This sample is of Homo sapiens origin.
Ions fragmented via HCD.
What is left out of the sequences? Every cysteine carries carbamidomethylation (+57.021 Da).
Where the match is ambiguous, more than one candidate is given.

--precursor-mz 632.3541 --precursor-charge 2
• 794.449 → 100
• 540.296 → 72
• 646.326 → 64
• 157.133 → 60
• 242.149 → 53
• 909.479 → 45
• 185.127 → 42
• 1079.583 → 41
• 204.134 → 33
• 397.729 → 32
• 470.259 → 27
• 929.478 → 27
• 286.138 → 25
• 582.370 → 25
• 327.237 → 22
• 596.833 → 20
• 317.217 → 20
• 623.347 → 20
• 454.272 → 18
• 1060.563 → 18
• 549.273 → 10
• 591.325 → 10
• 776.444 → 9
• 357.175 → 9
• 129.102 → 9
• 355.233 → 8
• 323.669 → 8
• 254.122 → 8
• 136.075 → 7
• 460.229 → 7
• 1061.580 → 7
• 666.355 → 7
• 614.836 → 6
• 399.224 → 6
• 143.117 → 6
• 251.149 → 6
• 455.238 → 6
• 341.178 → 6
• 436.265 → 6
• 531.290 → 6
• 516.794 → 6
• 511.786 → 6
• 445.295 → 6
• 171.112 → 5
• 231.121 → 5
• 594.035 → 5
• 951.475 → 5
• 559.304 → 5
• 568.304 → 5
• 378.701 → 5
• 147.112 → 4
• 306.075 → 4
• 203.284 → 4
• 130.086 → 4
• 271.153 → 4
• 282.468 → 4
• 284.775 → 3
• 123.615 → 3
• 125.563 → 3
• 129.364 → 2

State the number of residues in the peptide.
Its length is 12 residues.

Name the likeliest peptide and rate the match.
#1 ALGLDPDKHLGK	99%

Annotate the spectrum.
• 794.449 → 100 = y7
• 540.296 → 72 = y10^2
• 646.326 → 64 = unassigned
• 157.133 → 60 = a2
• 242.149 → 53 = b3
• 909.479 → 45 = y8
• 185.127 → 42 = b2
• 1079.583 → 41 = y10
• 204.134 → 33 = y2
• 397.729 → 32 = y7^2
• 470.259 → 27 = b5
• 929.478 → 27 = b9-18
• 286.138 → 25 = int. GLD
• 582.370 → 25 = y5
• 327.237 → 22 = a4
• 596.833 → 20 = y11^2
• 317.217 → 20 = y3
• 623.347 → 20 = precursor-18^2
• 454.272 → 18 = y4
• 1060.563 → 18 = b10
• 549.273 → 10 = unassigned
• 591.325 → 10 = int. PDKHL
• 776.444 → 9 = y7-18
• 357.175 → 9 = unassigned
• 129.102 → 9 = y1-18
• 355.233 → 8 = b4
• 323.669 → 8 = unassigned
• 254.122 → 8 = unassigned
• 136.075 → 7 = unassigned
• 460.229 → 7 = unassigned
• 1061.580 → 7 = y10-18
• 666.355 → 7 = unassigned
• 614.836 → 6 = unassigned
• 399.224 → 6 = int. LGLD
• 143.117 → 6 = int. LG-28
• 251.149 → 6 = int. HL
• 455.238 → 6 = y8^2
• 341.178 → 6 = int. PDK
• 436.265 → 6 = y4-18
• 531.290 → 6 = y10-18^2
• 516.794 → 6 = unassigned
• 511.786 → 6 = y9^2
• 445.295 → 6 = unassigned
• 171.112 → 5 = int. LG
• 231.121 → 5 = unassigned
• 594.035 → 5 = unassigned
• 951.475 → 5 = unassigned
• 559.304 → 5 = b11^2
• 568.304 → 5 = unassigned
• 378.701 → 5 = unassigned
• 147.112 → 4 = y1
• 306.075 → 4 = unassigned
• 203.284 → 4 = unassigned
• 130.086 → 4 = y1-17
• 271.153 → 4 = unassigned
• 282.468 → 4 = unassigned
• 284.775 → 3 = unassigned
• 123.615 → 3 = unassigned
• 125.563 → 3 = unassigned
• 129.364 → 2 = unassigned

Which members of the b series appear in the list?
b2, b3, b4, b5, b10 and b11.

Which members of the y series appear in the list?
y1, y2, y3, y4, y5, y7, y8, y9, y10 and y11.

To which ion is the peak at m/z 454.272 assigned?
What appears at m/z 454.272 is y4, namely the last 4 residues (HLGK), charge 1+.

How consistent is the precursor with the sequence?
theoretical_mz=632.3564; error=-3.7 ppm.